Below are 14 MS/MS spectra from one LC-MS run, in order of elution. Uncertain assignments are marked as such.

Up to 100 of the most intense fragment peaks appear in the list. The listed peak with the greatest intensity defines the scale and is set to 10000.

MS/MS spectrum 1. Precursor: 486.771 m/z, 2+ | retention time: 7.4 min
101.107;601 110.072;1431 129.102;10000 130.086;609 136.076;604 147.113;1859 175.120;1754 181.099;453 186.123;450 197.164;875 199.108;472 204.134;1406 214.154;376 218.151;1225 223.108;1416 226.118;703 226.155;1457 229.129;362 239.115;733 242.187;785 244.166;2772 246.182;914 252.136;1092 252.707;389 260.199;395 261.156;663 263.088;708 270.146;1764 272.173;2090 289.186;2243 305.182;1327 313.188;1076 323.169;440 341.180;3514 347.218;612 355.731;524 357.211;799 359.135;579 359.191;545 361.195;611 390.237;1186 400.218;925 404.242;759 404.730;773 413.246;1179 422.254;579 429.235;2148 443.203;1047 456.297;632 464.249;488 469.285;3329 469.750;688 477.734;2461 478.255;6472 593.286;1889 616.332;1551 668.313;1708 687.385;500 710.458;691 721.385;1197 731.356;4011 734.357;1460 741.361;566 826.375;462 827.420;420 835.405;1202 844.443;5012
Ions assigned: a1 at 101.107 | b2 at 242.187 | y2 at 263.088 | internal-DKP at 341.180 | b6-NH3^2 at 347.218 | b6^2 at 355.731 | b3 at 357.211 | b7-H2O^2 at 404.242 | b7-NH3^2 at 404.730 | b7^2 at 413.246 | p-NH3^2 at 478.255 | y5 at 616.332 | b6 at 710.458 | y6 at 731.356 | y7-NH3 at 827.420 | y7 at 844.443
Hits:
- KLDKPKDE 0.60
Measured neutral mass: 971.527 Da

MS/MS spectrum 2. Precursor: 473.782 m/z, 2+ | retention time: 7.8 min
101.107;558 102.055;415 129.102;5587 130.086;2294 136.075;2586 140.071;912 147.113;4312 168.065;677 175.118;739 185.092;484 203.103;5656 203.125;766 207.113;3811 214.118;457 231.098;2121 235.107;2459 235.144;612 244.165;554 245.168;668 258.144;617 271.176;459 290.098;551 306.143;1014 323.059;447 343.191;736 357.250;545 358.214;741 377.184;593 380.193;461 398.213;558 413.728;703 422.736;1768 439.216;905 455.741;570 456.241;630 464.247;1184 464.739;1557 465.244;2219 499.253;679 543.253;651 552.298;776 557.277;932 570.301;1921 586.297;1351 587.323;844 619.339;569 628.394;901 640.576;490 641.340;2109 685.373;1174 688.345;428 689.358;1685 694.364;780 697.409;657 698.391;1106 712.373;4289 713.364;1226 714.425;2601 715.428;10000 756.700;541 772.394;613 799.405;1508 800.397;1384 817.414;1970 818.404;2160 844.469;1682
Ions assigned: nothing assigned
Hits: not identified
Measured neutral mass: 945.549 Da

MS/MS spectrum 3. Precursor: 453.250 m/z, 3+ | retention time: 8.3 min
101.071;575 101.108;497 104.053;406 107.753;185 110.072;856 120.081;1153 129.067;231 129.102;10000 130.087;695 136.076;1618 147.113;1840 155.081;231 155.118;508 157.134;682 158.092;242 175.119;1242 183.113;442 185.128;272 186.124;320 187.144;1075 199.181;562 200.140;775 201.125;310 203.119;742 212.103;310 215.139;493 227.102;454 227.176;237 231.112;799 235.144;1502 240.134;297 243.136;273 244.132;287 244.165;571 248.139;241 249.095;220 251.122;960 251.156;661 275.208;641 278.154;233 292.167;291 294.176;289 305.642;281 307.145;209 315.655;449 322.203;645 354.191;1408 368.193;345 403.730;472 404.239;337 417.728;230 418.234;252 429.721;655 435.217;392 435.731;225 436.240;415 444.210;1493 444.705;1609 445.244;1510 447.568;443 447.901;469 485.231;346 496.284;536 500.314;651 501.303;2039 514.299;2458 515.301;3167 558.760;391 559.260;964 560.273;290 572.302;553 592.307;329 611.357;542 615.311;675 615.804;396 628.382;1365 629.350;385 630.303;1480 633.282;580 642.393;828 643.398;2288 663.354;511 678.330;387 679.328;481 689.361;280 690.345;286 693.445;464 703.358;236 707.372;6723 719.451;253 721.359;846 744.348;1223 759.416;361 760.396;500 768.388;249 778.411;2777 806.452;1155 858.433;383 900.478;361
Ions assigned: nothing assigned
Hits: no peptide assigned
Measured neutral mass: 1356.728 Da

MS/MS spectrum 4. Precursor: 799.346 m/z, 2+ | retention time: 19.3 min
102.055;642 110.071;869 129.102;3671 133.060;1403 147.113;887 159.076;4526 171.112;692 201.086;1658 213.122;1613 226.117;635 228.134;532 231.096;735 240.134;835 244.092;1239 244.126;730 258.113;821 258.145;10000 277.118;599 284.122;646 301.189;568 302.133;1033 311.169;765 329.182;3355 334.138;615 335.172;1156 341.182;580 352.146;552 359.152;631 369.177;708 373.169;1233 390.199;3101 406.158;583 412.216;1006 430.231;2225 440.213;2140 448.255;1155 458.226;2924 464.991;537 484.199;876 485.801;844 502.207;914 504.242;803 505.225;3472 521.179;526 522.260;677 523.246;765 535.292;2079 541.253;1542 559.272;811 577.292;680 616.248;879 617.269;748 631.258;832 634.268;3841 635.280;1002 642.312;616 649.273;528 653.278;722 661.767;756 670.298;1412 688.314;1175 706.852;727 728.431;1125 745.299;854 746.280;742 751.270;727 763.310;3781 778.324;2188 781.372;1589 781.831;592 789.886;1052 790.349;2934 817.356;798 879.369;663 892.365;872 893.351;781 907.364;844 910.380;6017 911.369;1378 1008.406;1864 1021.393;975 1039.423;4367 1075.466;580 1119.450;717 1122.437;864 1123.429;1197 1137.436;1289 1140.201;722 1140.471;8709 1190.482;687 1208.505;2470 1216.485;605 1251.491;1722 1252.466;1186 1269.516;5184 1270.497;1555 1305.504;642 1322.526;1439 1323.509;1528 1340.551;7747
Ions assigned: nothing assigned
Hits: no peptide assigned
Measured neutral mass: 1596.677 Da

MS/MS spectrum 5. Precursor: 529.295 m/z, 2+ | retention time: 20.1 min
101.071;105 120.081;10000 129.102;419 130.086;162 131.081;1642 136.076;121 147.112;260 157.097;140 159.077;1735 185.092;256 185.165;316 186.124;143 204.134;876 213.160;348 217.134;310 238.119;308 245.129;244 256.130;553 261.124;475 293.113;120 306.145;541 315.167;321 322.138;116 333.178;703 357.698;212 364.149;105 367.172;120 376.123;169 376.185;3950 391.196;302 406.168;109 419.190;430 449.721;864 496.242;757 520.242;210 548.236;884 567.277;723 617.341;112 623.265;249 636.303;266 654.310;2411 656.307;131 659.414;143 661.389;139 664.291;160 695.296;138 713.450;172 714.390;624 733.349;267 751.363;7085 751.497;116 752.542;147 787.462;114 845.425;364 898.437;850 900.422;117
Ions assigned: nothing assigned
Hits: none found
Measured neutral mass: 1056.575 Da
Seems to contain ions of: SAFPSAYEGK, 2+, precursor 528.75. Ions: y1 at 147.112 | b2 at 159.077 | y2 at 204.134 | b3 at 306.145 | y3 at 333.178 | y4 at 496.242 | y5 at 567.277 | y6 at 654.310 | y7 at 751.363 | y8 at 898.437

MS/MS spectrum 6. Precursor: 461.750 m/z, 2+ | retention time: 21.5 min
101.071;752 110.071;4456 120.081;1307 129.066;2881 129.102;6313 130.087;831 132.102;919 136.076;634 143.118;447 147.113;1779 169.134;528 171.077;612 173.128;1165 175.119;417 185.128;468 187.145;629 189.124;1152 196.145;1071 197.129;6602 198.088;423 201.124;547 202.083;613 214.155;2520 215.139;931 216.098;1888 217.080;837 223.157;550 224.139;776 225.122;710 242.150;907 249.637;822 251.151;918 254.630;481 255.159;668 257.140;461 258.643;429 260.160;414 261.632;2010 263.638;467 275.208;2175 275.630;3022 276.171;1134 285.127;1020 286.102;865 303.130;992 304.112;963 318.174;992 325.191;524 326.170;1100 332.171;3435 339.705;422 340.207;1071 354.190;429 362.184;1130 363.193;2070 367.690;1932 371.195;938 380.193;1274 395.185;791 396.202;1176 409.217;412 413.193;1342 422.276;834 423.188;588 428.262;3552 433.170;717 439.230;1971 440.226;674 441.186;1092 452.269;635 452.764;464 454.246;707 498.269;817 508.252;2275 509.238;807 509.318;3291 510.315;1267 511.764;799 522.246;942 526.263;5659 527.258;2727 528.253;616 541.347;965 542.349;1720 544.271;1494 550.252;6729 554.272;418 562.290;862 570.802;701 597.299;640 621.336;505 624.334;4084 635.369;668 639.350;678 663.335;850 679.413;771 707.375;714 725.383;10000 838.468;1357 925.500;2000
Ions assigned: nothing assigned
Hits: none found
Measured neutral mass: 921.485 Da

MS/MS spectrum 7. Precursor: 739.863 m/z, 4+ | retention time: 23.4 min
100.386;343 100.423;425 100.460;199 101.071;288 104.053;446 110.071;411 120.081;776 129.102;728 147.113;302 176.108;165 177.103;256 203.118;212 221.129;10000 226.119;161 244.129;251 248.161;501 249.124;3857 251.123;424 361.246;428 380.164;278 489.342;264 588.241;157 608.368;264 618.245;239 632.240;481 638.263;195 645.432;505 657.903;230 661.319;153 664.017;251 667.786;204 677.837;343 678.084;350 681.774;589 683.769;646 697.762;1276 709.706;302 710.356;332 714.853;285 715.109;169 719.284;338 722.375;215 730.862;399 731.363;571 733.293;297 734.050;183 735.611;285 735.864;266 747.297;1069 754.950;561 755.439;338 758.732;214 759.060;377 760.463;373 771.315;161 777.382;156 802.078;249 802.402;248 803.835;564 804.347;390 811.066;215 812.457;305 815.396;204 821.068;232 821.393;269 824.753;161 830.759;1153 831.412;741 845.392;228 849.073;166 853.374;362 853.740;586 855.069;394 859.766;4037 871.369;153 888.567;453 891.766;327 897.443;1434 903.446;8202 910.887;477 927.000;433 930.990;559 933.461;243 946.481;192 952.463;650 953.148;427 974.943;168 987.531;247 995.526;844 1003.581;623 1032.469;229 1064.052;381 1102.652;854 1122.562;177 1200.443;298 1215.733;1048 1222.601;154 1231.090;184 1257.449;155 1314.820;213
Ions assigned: nothing assigned
Hits: none found
Measured neutral mass: 2955.423 Da

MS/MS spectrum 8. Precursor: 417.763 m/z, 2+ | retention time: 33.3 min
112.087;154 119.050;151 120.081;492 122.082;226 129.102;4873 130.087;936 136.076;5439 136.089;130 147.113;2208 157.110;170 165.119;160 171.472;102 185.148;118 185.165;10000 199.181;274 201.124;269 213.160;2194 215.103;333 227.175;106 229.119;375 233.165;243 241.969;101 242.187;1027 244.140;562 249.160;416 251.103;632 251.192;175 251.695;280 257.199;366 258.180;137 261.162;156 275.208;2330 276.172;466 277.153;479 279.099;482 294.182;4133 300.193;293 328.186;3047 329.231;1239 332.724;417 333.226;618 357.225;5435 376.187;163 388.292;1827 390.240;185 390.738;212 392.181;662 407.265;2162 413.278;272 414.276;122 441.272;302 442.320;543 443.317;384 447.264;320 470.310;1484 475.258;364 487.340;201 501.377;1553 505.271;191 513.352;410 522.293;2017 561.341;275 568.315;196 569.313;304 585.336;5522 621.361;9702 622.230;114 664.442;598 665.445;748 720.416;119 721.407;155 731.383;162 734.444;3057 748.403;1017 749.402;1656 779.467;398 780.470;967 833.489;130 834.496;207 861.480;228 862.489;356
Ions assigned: nothing assigned
Hits: no confident match
Measured neutral mass: 833.511 Da
Seems to contain ions of: RSLLDYLIKK, 3+, precursor 416.93. Ions: y1 at 147.113 | b2 at 244.140 | y2 at 275.208 | b3 at 357.225 | y3 at 388.292 | b4 at 470.310 | y4 at 501.377 | b5 at 585.336 | y5 at 664.442 | b6 at 748.403 | y6 at 779.467 | b7 at 861.480

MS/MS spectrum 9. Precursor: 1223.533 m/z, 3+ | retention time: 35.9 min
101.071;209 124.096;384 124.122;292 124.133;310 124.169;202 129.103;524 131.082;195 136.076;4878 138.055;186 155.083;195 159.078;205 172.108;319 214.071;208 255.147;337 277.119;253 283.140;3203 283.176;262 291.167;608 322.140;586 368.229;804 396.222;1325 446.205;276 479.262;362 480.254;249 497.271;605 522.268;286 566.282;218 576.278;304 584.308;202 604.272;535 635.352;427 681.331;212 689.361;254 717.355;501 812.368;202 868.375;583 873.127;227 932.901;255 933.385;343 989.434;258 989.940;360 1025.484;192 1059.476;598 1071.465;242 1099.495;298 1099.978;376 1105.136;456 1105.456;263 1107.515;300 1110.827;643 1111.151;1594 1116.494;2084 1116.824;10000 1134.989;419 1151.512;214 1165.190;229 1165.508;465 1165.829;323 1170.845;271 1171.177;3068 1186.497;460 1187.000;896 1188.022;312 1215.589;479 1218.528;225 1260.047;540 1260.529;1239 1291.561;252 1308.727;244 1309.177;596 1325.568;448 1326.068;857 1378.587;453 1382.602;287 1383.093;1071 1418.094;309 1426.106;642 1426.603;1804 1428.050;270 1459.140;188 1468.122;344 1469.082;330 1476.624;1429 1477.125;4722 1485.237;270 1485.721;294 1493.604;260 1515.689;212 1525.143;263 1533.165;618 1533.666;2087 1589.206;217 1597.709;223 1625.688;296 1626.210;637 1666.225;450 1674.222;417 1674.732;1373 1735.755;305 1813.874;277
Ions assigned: nothing assigned
Hits: no peptide assigned
Measured neutral mass: 3667.577 Da

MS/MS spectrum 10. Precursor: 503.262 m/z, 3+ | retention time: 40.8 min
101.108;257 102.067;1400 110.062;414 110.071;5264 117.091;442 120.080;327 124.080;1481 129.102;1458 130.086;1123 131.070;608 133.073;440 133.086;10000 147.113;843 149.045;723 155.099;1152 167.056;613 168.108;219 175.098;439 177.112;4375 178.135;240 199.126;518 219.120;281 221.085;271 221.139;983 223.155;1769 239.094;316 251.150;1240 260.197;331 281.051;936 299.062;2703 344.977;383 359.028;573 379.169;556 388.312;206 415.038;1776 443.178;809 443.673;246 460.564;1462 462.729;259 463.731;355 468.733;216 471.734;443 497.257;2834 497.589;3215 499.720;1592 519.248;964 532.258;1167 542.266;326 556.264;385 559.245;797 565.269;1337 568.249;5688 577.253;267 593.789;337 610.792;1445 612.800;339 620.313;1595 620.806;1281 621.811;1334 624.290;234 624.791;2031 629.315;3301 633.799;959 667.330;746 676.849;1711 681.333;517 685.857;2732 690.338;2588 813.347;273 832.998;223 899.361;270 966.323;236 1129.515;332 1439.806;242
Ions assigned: nothing assigned
Hits: unknown
Measured neutral mass: 1506.764 Da

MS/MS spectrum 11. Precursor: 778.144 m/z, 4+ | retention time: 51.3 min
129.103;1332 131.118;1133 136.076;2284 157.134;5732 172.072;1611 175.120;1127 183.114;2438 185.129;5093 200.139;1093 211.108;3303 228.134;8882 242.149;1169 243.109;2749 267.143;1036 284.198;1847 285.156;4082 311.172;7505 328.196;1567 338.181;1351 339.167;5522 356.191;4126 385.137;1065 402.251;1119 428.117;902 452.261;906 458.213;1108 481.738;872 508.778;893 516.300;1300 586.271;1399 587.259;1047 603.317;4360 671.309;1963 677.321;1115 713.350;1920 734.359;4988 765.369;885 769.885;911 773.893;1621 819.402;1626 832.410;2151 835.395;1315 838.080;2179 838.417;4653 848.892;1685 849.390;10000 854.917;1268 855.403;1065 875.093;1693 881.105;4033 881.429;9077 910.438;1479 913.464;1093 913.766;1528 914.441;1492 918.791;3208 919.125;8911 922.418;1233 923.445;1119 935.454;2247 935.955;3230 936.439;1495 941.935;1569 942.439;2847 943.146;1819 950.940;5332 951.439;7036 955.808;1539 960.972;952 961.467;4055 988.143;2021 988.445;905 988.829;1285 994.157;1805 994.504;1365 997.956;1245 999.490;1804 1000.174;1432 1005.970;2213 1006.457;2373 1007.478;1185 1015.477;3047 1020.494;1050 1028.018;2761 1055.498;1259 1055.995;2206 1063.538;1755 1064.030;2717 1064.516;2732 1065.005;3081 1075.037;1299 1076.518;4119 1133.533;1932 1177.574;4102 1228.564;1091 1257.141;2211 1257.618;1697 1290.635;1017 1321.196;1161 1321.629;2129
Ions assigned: nothing assigned
Hits: no peptide assigned
Measured neutral mass: 3108.547 Da

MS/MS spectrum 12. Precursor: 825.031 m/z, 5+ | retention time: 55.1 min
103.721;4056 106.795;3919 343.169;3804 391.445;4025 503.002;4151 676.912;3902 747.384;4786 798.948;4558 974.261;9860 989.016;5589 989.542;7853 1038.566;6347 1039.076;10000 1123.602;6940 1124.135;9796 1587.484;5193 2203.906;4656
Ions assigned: nothing assigned
Hits: no reliable match
Measured neutral mass: 4120.119 Da

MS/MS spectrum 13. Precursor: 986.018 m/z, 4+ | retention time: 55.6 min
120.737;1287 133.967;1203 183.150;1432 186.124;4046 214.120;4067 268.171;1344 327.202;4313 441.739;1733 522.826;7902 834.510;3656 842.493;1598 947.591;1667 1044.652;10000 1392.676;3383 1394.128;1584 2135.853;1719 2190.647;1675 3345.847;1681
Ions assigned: a2 at 186.124 | b2 at 214.120 | b3 at 327.202 | y9^2 at 522.826 | y7 at 834.510 | y8 at 947.591 | y9 at 1044.652 | b23^2 at 1392.676
Hits:
- NVIAPNEKIYDYFEDDKLTWVDDIPIINTFVLK 0.60
Measured neutral mass: 3940.043 Da

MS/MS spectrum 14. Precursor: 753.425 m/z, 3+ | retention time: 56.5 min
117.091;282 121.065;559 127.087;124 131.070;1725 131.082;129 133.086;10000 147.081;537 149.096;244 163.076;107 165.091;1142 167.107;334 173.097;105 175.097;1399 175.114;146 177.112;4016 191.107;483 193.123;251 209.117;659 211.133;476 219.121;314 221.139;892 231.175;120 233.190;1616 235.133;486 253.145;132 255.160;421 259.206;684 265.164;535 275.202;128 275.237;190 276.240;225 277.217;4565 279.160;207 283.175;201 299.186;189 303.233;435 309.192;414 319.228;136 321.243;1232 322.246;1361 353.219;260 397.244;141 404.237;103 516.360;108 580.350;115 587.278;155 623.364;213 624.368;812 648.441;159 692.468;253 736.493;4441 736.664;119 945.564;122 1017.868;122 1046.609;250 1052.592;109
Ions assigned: a2 at 127.087 | y10^2 at 580.350 | y8 at 945.564 | y9 at 1046.609 | y19^2 at 1052.592
Hits:
- GPSTSNSILELITSEIIDKLK 0.60
Measured neutral mass: 2257.253 Da

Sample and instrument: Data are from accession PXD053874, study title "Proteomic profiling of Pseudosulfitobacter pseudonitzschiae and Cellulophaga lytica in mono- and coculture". Organisms in this study: Cellulophaga lytica and Pseudosulfitobacter pseudonitzschiae. Experimental condition: material: cells from agar colonies; medium: RMAR agar (1.2% agar). The proteins underwent trypsin digestion. Measured on Orbitrap Exploris 480 (HCD).